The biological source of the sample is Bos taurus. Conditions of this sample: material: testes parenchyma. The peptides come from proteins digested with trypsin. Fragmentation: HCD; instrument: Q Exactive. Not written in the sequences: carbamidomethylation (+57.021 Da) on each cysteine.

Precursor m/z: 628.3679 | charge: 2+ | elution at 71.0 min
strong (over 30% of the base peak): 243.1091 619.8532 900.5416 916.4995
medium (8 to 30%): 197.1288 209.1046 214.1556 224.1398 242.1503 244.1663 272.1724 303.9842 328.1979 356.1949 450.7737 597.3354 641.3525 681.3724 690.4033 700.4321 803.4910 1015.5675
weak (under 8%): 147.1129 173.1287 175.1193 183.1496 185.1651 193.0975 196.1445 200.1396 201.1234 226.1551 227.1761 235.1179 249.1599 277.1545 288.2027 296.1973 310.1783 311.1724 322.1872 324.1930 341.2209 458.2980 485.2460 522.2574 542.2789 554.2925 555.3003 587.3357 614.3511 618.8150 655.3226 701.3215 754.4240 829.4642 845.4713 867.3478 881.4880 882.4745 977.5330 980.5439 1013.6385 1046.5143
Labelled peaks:
mz,ion
147.1129,y_1
243.1091,b_3
328.1979,a_4
356.1949,b_4
450.7737,y_8 2+
542.2789,int PLTTE
619.8532,p-NH3 2+
641.3525,int PLTTEV
690.4033,y_6
803.4910,y_7
900.5416,y_8
Top candidate: AGNLPLTTEVLK, 0.90
Mods: none; Theoretical neutral mass: 1254.7184 Da; Explained intensity: 42%; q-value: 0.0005; Taxon: Bos taurus